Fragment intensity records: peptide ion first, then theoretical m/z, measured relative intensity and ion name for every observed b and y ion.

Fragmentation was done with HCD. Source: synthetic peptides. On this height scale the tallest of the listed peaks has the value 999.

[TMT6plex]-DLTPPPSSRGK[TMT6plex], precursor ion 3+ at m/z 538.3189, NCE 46
338.7188|50 y4^2; 345.1971|959 b1; 376.2757|430 y1;
430.7612|60 y6^2; 433.2972|300 y2; 458.2812|559 b2;
479.2876|320 y7^2; 527.8140|440 y8^2; 559.3289|999 b3;
578.3378|60 y9^2; 619.3406|50 b10^2; 860.5151|190 y6;
957.5679|230 y7; 1054.6206|320 y8

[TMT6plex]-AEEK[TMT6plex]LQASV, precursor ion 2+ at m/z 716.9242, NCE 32
205.1183|40 y2; 301.2073|140 b1; 404.2140|20 y4;
430.2499|140 b2; 458.7788|160 b4^2; 515.3209|270 b5^2;
559.2925|100 b3; 579.3502|999 b6^2; 614.8687|819 b7^2;
658.3847|619 b8^2; 874.5559|90 y6; 916.5504|30 b4;
1003.5985|90 y7; 1029.6345|30 b5; 1132.6411|60 y8;
1157.6930|10 b6

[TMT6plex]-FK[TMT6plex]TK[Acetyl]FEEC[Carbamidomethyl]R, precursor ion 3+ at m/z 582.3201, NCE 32
175.1190|340 y1; 335.1496|999 y2; 367.7519|100 b2^2;
377.2386|120 b1; 418.2757|100 b3^2; 464.1922|200 y3;
503.3285|470 b4^2; 576.8627|320 b5^2; 593.2348|100 y4;
641.3840|539 b6^2; 684.8608|180 y8^2; 705.9053|699 b7^2;
740.3032|170 y5; 785.9207|170 b8^2; 910.4088|50 y6;
1011.4564|70 y7

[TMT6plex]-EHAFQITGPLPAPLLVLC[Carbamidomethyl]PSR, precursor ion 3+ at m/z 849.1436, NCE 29
175.1190|20 y1; 248.6395|30 b2^2; 284.1581|40 b3^2;
357.6923|70 b4^2; 359.2037|110 y3; 421.7216|719 b5^2;
478.2636|140 b6^2; 496.2717|100 b2; 519.2344|110 y4;
527.8075|150 y9^2; 528.7874|90 b7^2; 557.2982|250 b8^2;
563.3260|20 y10^2; 567.3088|150 b3; 605.8245|310 b9^2;
611.8525|80 y11^2; 632.3185|140 y5; 662.3666|100 b10^2;
668.3945|10 y12^2; 710.8929|30 b11^2; 714.3773|280 b4;
716.9209|10 y13^2; 731.3868|210 y6; 746.4115|50 b12^2;
842.4358|350 b5; 844.4709|230 y7; 852.4975|10 y16^2;
908.0220|10 b15^2; 955.5199|210 b6; 957.5550|80 y8;
1054.6078|509 y9; 1113.5890|160 b8; 1125.6449|100 y10;
1222.6976|999 y11; 1323.7258|130 b10; 1335.7817|40 y12;
1432.8345|130 y13; 1489.8560|130 y14; 1491.8157|100 b12;
1590.9036|70 y15

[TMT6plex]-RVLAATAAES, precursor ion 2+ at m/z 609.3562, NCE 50
106.0499|758 y1; 370.7527|902 b5^2; 386.2713|644 b1;
421.2765|999 b6^2; 456.7950|274 b7^2; 485.3397|580 b2;
598.4238|274 b3; 669.4609|580 b4; 740.4980|435 b5;
841.5457|467 b6; 912.5828|210 b7

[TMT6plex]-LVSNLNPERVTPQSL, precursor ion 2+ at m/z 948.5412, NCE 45
132.1019|50 y1; 219.1339|20 y2; 343.2543|999 b1;
347.1925|30 y3; 442.3227|400 b2; 444.2453|150 y4;
529.3547|220 b3; 545.2930|30 y5; 626.8642|20 b9^2;
643.3976|430 b4; 756.4817|190 b5; 800.4625|60 y7;
870.5247|200 b6; 1026.5579|50 y9; 1096.6200|30 b8;
1140.6007|20 y10; 1253.6848|20 y11; 1454.7598|10 y13;
1553.8282|20 y14

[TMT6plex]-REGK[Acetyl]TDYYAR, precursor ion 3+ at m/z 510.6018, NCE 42
175.1190|749 y1; 193.6393|60 b1^2; 246.1561|150 y2;
258.1606|30 b2^2; 286.6713|20 b3^2; 371.7241|50 b4^2;
386.2713|20 b1; 409.2194|220 y3; 422.2479|40 b5^2;
479.7614|999 b6^2; 561.2931|160 b7^2; 572.2827|230 y4;
572.3354|400 b3; 642.8247|40 b8^2; 678.3433|40 b9^2;
687.3097|260 y5; 788.3574|110 y6; 958.5155|60 b6;
1015.4843|10 y8; 1121.5789|20 b7; 1144.5270|10 y9

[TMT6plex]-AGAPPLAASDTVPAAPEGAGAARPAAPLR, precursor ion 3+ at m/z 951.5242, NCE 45
175.1190|290 y1; 264.1686|40 y5^2; 301.2073|200 b1;
312.6950|50 y6^2; 358.2288|559 b2; 385.2558|60 y3;
429.2659|999 b3; 456.2929|40 y4; 490.2934|10 y10^2;
526.3187|210 b4; 527.3300|40 y5; 554.3227|100 y12^2;
624.3828|290 y6; 667.3704|80 y14^2; 702.8890|50 y15^2;
736.4555|260 b6; 738.4075|20 y16^2; 786.9339|220 y17^2;
807.4926|190 b7; 836.4681|30 y18^2; 851.5210|10 y8;
878.5297|70 b8; 886.9919|90 y19^2; 944.5054|10 y20^2;
965.5618|20 b9; 979.5796|10 y10; 988.0214|20 y21^2;
1023.5400|10 y22^2; 1059.0586|20 y23^2; 1080.5887|120 b10;
1107.6382|40 y12; 1163.6212|30 b24^2; 1164.1270|10 y25^2;
1181.6364|40 b11; 1212.6533|20 y26^2; 1236.6808|10 y13;
1280.7048|20 b12; 1333.7335|50 y14; 1404.7706|10 y15;
1572.8605|60 y17; 1616.8845|10 b16

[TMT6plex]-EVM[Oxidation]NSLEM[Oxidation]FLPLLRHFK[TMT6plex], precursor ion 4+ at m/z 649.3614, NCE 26
376.2757|40 y1; 380.5799|70 y7^3; 458.2812|50 b2;
516.3091|40 y10^3; 559.3234|130 y11^3; 570.3661|999 y7^2;
597.0181|50 y12^3; 605.3166|80 b3; 626.9082|260 y8^2;
700.4424|420 y9^2; 719.3596|100 b4; 773.9601|360 y10^2;
806.3916|160 b5; 838.4814|500 y11^2; 895.0234|100 y12^2;
919.4756|130 b6; 1048.5182|70 b7

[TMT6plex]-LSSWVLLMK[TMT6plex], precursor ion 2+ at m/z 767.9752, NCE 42
343.2543|659 b1; 376.2757|749 y1; 430.2863|490 b2;
507.3162|719 y2; 517.3184|769 b3; 620.4003|579 y3;
703.3976|939 b4; 733.4844|569 y4; 802.4661|999 b5;
832.5527|250 y5; 915.5501|699 b6; 1018.6321|80 y6;
1028.6342|260 b7; 1105.6641|60 y7; 1159.6747|40 b8;
1192.6962|110 y8

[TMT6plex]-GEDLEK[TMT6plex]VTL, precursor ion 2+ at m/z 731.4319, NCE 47
233.1496|10 y2; 287.1917|120 b1; 416.2343|180 b2;
531.2612|999 b3; 565.8265|70 b6^2; 644.3453|200 b4;
689.4759|60 y4; 773.3879|300 b5; 818.5185|30 y5;
931.6025|20 y6; 1046.6295|20 y7

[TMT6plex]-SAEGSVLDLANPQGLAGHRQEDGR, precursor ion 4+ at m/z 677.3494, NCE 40
175.1190|160 y1; 232.1404|909 y2; 317.2022|60 b1;
347.1674|90 y3; 388.2393|110 b2; 449.2179|20 y7^2;
474.2395|50 y13^3; 476.2100|20 y4; 477.7286|30 y8^2;
513.2472|40 y9^2; 517.2819|190 b3; 569.7892|30 y10^2;
574.3034|220 b4; 598.3000|220 y11^2; 604.2686|70 y5;
661.3354|999 b5; 662.3293|340 y12^2; 710.8557|799 y13^2;
744.3959|20 b20^3; 760.4039|769 b6; 767.8771|290 y14^2;
803.3956|250 y15^2; 859.9377|140 y16^2; 873.4879|110 b7;
917.4512|140 y17^2; 973.9932|50 y18^2; 988.5148|939 b8;
1101.5989|60 b9